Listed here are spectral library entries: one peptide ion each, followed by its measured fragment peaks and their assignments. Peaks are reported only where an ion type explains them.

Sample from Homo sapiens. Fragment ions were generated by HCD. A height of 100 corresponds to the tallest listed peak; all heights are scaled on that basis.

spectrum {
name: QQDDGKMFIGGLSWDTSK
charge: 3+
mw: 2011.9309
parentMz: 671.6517
120.081 (12) <imm F>
129.102 (2) <y1-H2O>
143.118 (1) <internal-IG-CO>
147.113 (2) <y1>
171.113 (2) <internal-IG>
173.129 (1) <internal-LS-CO>
201.123 (1) <internal-LS>
216.134 (1) <y2-H2O>
228.134 (3) <internal-IGG>
233.165 (9) <internal-FI-CO>
234.144 (2) <y2>
240.097 (2) <b2-NH3>
251.121 (92) <internal-MF-CO>
261.161 (2) <internal-FI>
279.116 (71) <internal-MF>
335.191 (8) <y3>
392.199 (7) <internal-MFI>
450.219 (8) <y4>
532.275 (2) <y10(2+)>
636.299 (9) <y5>
723.332 (21) <y6>
836.412 (6) <y7>
893.430 (21) <y8>
950.457 (100) <y9>
1063.542 (61) <y10>
1210.608 (7) <y11>
}
Match confidence: 99%

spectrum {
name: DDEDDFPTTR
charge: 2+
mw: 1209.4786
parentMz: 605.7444
120.081 (17) <imm F>
175.119 (5) <y1>
203.066 (22) <a2>
217.082 (3) <internal-DE-CO>
227.066 (4) <internal-DE-H2O>
231.061 (39) <b2>
245.077 (4) <internal-DE>
276.168 (2) <y2>
342.093 (16) <b3-H2O>
359.203 (4) <y3-H2O>
360.104 (15) <b3>
377.214 (5) <y3>
456.256 (3) <y4-H2O>
457.241 (7) <y4-NH3>
474.267 (100) <y4>
475.131 (3) <b4>
590.157 (4) <b5>
621.336 (56) <y5>
736.364 (30) <y6>
851.391 (41) <y7>
980.426 (17) <y8>
}
Match confidence: 99%

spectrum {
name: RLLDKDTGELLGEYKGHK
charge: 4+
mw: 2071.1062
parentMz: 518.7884
110.073 (12) <imm H>
129.104 (66) <y1-H2O>
130.088 (13) <y1-NH3>
136.077 (25) <imm Y>
147.114 (12) <y1>
159.078 (10) <internal-TG>
187.073 (14) <internal-GE>
189.089 (5) <internal-DT-CO>
195.090 (24) <internal-GH>
217.084 (6) <internal-DT>
242.200 (6) <a2>
243.136 (8) <internal-EL>
266.163 (11) <y2-H2O>
270.195 (14) <b2>
288.121 (14) <internal-TGE>
292.168 (7) <internal-YK>
300.158 (20) <internal-GEL>
316.683 (11) <y5(2+)>
323.186 (21) <y3-H2O>
341.196 (23) <y3>
355.285 (16) <a3>
362.214 (26) <b6-H2O(2+)>
371.219 (29) <b6(2+)>
383.280 (38) <b3>
400.709 (7) <y7-H2O(2+)>
401.207 (13) <internal-TGEL>
403.151 (5) <internal-DTGE>
412.738 (6) <b7-H2O(2+)>
413.240 (6) <b7-H2O(2+) M+1>
421.744 (5) <b7(2+)>
441.249 (5) <b8-H2O(2+)>
451.282 (14) <y4-H2O>
457.252 (9) <y8-H2O(2+)>
466.257 (5) <y8(2+)>
469.291 (12) <y4>
481.281 (12) <b4-NH3>
486.247 (8) <internal-YKGH>
498.308 (100) <b4>
505.772 (15) <b9-H2O(2+)>
513.797 (6) <y9-H2O(2+)>
514.289 (20) <p-H2O(4+)>
514.537 (21) <p-NH3(4+)>
514.782 (30) <b9(2+)>
562.315 (19) <b10-H2O(2+)>
571.320 (26) <b10(2+)>
606.827 (8) <y11-H2O(2+)>
615.833 (8) <y11(2+)>
626.406 (19) <b5>
632.359 (17) <y5>
666.358 (6) <y12(2+)>
741.435 (22) <b6>
743.394 (5) <y6-H2O>
800.412 (26) <y7-H2O>
818.423 (41) <y7>
899.498 (5) <b8>
913.499 (7) <y8-H2O>
931.510 (13) <y8>
1028.550 (8) <b9>
}
Match confidence: 99%